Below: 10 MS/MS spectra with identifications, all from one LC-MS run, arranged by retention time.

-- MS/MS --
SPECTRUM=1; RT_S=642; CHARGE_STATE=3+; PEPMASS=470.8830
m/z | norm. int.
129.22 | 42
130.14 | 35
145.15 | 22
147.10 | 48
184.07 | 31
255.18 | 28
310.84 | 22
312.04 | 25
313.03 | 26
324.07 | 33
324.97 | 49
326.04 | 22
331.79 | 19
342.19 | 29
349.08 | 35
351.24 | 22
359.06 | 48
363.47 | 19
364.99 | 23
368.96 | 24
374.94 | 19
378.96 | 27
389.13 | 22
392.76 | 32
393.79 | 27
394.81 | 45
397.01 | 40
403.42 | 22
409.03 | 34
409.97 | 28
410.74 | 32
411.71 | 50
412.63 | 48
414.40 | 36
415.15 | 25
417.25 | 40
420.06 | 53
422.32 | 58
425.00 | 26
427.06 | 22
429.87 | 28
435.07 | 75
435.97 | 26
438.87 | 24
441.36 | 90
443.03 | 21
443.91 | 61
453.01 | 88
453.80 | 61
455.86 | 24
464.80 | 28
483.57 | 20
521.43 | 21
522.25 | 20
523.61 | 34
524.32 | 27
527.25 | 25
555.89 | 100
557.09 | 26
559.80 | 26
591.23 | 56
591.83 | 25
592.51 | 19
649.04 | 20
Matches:
1. AGTAGEM[+15.9949]QKGDAMK (probable)
Elemental formula: C55H95N17O22S2
Source protein: Lipoprotein (KEC54_19145, A0AAX3WDE1)
Protein positions: 43-56
Peak identities:
m/z 129.22: b2+ or y1-H2O+
m/z 147.10: y1+
m/z 349.08: y3+
m/z 394.81: y11+++
m/z 527.25: y9++
m/z 555.89: y10++
m/z 591.23: y11++

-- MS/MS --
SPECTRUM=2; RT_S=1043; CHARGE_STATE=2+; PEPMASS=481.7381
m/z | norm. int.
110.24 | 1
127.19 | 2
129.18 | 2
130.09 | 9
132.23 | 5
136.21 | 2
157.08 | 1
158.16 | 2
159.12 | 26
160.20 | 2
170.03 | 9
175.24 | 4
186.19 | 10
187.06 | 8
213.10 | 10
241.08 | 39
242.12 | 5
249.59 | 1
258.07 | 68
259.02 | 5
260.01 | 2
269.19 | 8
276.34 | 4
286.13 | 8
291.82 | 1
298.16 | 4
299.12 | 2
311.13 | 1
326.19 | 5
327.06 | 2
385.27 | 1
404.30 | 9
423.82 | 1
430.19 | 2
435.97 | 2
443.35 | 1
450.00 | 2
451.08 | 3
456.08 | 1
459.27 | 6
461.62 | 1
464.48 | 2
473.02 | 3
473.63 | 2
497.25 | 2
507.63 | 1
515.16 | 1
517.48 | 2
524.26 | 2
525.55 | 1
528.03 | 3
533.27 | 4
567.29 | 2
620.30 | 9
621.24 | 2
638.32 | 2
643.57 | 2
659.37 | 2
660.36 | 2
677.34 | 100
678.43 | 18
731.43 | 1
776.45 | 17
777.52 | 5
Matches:
1. WVGSEQTR (confident)
Elemental formula: C41H63N13O14
Peak identities:
m/z 175.24: y1+
m/z 258.07: a2+
m/z 269.19: b2-NH3+
m/z 276.34: y2+
m/z 286.13: b2+
m/z 326.19: b3-NH3+
m/z 404.30: y3+
m/z 430.19: b4+
m/z 533.27: y4+
m/z 620.30: y5+
m/z 621.24: y5+ isotope
m/z 660.36: y6-NH3+
m/z 677.34: y6+
m/z 678.43: y6+ isotope
m/z 776.45: y7+
m/z 777.52: y7+ isotope

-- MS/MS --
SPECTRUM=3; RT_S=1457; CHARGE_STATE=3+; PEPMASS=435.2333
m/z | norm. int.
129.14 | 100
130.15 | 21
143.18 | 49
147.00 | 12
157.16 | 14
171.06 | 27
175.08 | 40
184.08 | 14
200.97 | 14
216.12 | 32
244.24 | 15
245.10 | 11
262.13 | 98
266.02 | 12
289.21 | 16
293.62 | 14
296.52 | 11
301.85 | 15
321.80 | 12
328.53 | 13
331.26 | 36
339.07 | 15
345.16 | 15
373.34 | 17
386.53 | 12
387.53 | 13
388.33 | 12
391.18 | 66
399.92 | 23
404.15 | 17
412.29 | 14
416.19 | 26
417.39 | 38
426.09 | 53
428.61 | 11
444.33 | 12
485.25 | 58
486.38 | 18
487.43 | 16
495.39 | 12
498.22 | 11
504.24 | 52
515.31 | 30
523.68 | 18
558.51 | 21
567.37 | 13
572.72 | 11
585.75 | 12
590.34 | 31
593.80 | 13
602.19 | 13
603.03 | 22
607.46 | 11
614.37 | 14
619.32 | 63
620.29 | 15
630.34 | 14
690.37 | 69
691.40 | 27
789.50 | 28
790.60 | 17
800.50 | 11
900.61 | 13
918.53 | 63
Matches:
1. VASKEVADLESR (confident)
Elemental formula: C54H94N16O21
Peak identities:
m/z 143.18: a2+
m/z 157.16: y1-H2O+
m/z 171.06: b2+
m/z 175.08: y1+
m/z 262.13: y2+
m/z 391.18: y3+
m/z 498.22: b5-NH3+
m/z 504.24: y4+
m/z 515.31: b5+
m/z 567.37: y10++
m/z 603.03: y11++
m/z 614.37: b6+
m/z 619.32: y5+
m/z 620.29: y5+ isotope
m/z 690.37: y6+
m/z 691.40: y6+ isotope
m/z 789.50: y7+
m/z 790.60: y7+ isotope
m/z 800.50: b8+
m/z 918.53: y8+

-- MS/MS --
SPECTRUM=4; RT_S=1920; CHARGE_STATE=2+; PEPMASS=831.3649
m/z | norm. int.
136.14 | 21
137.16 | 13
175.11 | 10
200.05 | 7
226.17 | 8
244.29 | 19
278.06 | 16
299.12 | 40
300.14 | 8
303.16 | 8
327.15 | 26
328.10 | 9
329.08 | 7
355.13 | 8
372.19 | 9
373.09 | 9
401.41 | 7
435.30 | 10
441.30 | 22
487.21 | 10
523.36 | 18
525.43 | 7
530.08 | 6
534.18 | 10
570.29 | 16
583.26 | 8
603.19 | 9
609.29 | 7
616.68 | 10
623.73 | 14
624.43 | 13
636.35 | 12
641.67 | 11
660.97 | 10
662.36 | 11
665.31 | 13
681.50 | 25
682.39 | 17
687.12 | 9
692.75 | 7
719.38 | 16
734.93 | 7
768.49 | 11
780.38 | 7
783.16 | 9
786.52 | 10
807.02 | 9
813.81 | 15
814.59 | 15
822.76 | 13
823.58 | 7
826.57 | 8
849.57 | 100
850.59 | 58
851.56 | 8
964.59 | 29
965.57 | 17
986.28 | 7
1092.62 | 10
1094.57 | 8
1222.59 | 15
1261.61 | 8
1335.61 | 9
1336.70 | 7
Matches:
1. YYNEQDPAGTGYQR (confident)
Elemental formula: C72H100N20O26
Source protein: Uncharacterized protein (KEC54_00220, A0AAX3WF49)
Protein positions: 126-139
Peak identities:
m/z 175.11: y1+
m/z 299.12: a2+
m/z 303.16: y2+
m/z 327.15: b2+
m/z 441.30: b3+
m/z 523.36: y4+
m/z 570.29: b4+
m/z 624.43: y5+
m/z 681.50: y6+
m/z 822.76: prec-H2O++
m/z 849.57: y8+
m/z 850.59: y8+ isotope
m/z 964.59: y9+
m/z 965.57: y9+ isotope
m/z 1092.62: y10+
m/z 1335.61: y12+
m/z 1336.70: y12+ isotope

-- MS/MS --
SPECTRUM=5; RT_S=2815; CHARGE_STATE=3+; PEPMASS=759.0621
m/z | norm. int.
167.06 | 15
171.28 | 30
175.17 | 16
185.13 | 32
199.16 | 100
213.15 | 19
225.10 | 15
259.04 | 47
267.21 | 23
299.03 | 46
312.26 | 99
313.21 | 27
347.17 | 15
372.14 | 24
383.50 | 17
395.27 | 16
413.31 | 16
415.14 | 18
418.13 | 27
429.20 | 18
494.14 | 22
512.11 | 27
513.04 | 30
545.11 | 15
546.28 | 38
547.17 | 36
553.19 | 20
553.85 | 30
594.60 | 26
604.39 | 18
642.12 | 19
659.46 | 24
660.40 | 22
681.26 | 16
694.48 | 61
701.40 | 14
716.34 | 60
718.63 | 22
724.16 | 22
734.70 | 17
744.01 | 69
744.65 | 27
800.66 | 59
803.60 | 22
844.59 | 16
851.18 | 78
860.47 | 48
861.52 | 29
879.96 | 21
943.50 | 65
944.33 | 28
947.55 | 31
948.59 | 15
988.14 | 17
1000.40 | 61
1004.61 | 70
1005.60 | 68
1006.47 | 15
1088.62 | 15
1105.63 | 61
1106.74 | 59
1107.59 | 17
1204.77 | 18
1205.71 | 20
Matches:
1. EM[+15.9949]LGQTLVTVQTGEAGKQVNR (confident)
Elemental formula: C94H163N29O34S
Source protein: Succinate--CoA ligase [ADP-forming] subunit beta (sucC, A0A1S1P7B2)
Protein positions: 85-105
Peak identities:
m/z 175.17: y1+
m/z 259.04: b2-H2O+ or y4++
m/z 372.14: b3-H2O+
m/z 429.20: b4-H2O+
m/z 545.11: b10++
m/z 594.60: y11++
m/z 659.46: b12++
m/z 694.48: y13++
m/z 701.40: y6+
m/z 716.34: y20+++
m/z 744.01: y14++
m/z 800.66: y15++
m/z 851.18: y16++
m/z 943.50: y18++
m/z 1000.40: y19++
m/z 1088.62: b10+

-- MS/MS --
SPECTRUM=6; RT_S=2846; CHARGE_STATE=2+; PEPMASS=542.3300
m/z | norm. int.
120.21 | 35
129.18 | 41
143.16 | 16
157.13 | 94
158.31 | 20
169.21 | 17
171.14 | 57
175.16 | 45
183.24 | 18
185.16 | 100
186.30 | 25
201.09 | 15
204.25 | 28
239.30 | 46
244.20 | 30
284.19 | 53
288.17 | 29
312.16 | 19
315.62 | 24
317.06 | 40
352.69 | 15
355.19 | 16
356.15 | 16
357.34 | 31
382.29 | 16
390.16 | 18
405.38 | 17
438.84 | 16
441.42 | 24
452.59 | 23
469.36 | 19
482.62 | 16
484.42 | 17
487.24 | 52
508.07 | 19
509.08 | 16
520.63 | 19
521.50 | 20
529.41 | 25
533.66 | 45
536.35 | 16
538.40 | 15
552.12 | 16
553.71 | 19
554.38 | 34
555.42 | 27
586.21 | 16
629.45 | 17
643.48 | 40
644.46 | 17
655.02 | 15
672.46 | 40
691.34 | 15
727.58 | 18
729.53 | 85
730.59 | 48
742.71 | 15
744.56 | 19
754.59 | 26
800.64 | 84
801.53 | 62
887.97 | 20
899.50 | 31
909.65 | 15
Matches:
1. ALVAGANGIIGK (confident)
Elemental formula: C48H86N14O14
Peak identities:
m/z 129.18: y1-H2O+
m/z 157.13: a2+
m/z 185.16: b2+
m/z 204.25: y2+
m/z 284.19: b3+
m/z 317.06: y3+
m/z 355.19: b4+
m/z 469.36: y5-H2O+
m/z 487.24: y5+
m/z 533.66: prec-H2O++
m/z 672.46: y7+
m/z 729.53: y8+
m/z 730.59: y8+ isotope
m/z 800.64: y9+
m/z 899.50: y10+

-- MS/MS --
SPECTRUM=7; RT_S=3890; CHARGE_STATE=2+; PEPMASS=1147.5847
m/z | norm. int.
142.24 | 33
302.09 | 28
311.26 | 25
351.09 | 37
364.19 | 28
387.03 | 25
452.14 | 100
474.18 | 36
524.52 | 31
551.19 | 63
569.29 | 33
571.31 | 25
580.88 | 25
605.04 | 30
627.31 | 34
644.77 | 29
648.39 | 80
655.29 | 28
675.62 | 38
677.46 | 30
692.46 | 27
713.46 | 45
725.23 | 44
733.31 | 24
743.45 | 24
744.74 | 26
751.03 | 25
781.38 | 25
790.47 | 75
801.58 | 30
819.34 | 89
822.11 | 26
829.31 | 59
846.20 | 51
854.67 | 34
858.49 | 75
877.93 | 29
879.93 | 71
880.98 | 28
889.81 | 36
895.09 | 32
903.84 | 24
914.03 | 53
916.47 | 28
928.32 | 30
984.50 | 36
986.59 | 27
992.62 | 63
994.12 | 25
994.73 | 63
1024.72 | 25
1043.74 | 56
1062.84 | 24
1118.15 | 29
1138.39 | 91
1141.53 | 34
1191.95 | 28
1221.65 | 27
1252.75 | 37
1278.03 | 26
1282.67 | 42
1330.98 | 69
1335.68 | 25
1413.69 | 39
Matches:
1. AETVSVYLTDGDGKPLPAEGFK (probable)
Elemental formula: C103H160N24O35
Peak identities:
m/z 302.09: b3+
m/z 351.09: y3+
m/z 551.19: y5+
m/z 569.29: b6-H2O+
m/z 648.39: y6+
m/z 743.45: y7-H2O+
m/z 854.67: y16++
m/z 858.49: y8+
m/z 986.59: y9+
m/z 1043.74: y10+
m/z 1138.39: prec-H2O++
m/z 1330.98: y13+

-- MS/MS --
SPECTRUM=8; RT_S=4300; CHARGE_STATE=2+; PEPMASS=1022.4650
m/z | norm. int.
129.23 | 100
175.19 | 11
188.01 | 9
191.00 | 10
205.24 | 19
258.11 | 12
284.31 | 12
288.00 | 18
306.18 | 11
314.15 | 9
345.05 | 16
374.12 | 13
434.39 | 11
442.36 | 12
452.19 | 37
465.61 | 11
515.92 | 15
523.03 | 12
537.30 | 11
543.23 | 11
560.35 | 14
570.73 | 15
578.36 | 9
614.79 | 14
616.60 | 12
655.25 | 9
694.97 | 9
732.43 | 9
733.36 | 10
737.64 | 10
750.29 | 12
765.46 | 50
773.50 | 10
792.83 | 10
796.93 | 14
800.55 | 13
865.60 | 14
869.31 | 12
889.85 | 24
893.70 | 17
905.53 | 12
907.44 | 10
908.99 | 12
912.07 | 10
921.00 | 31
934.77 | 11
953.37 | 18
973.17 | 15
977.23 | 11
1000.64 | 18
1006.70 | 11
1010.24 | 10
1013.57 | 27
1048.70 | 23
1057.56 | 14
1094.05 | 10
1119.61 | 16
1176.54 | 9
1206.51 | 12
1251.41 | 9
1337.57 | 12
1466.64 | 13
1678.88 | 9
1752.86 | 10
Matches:
1. GGAKPPQEPWASMENTGTW (confident)
Elemental formula: C90H130N24O29S
Peak identities:
m/z 205.24: y1+
m/z 306.18: y2+
m/z 314.15: b4+
m/z 560.35: y5-H2O+ or b11++
m/z 578.36: y5+
m/z 765.46: b8+
m/z 907.44: y8-H2O+
m/z 1013.57: prec-H2O++
m/z 1048.70: b10+
m/z 1119.61: b11+
m/z 1206.51: b12+
m/z 1337.57: b13+
m/z 1466.64: b14+

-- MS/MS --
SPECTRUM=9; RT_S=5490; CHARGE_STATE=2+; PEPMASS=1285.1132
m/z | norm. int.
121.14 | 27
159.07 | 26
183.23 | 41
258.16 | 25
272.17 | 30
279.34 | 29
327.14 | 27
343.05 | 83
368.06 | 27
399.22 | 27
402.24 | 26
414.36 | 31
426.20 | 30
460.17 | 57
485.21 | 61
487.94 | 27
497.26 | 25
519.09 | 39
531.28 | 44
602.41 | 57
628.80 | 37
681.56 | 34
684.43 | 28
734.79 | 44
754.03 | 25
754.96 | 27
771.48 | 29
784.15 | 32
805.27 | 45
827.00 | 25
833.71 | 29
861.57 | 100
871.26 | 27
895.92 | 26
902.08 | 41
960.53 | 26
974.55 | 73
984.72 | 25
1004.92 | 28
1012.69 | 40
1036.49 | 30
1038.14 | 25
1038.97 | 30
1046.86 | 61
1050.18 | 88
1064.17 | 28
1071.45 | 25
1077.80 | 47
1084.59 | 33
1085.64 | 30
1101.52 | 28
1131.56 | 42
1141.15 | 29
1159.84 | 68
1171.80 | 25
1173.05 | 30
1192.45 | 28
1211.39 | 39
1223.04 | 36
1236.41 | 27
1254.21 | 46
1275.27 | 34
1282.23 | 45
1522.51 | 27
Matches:
1. DLNVAQC[+57.0215]GYC[+57.0215]QTGQIMQAASLLK (probable)
Elemental formula: C107H177N31O36S3
Peak identities:
m/z 343.05: b3+
m/z 460.17: y4+
m/z 531.28: y5+
m/z 602.41: y6+
m/z 861.57: y8+
m/z 974.55: y9+
m/z 1159.84: y11+

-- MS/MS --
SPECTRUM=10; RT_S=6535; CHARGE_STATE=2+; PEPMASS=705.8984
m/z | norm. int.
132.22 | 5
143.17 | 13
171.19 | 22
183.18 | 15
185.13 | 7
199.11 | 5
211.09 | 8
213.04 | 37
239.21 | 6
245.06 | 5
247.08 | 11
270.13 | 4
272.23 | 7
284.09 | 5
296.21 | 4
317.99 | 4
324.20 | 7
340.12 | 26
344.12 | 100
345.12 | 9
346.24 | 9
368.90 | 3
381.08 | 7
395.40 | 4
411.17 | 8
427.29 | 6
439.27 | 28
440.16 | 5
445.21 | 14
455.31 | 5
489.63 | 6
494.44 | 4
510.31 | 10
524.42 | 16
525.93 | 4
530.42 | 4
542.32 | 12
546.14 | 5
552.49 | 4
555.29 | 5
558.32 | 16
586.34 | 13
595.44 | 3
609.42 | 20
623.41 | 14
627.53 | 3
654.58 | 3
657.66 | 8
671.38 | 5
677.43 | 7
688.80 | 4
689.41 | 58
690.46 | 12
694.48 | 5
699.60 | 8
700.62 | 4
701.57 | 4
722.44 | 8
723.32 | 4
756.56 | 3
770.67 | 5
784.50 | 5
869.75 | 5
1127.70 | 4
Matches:
1. AVLPIEVFPTPDL (confident)
Elemental formula: C68H107N13O19
Peak identities:
m/z 132.22: y1+
m/z 143.17: a2+
m/z 171.19: b2+
m/z 247.08: y2+
m/z 284.09: b3+
m/z 344.12: y3+
m/z 427.29: y4-H2O+
m/z 445.21: y4+
m/z 494.44: b5+
m/z 542.32: y5+
m/z 595.44: a6+
m/z 623.41: b6+
m/z 671.38: y6-H2O+
m/z 689.41: y6+
m/z 690.46: y6+ isotope
m/z 694.48: a7+
m/z 722.44: b7+
m/z 723.32: b7+ isotope
m/z 1127.70: y10+

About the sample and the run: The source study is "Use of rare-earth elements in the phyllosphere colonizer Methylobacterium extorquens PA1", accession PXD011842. Sample organism: Methylorubrum extorquens PA1. Recorded for this sample: strain: PA1; material: bacterial cells; setting: in planta (Arabidopsis thaliana phyllosphere). enzyme=trypsin. Fragmentation: HCD; instrument: Orbitrap Fusion. Fragments were measured at unit resolution, so match them within 0.5 m/z.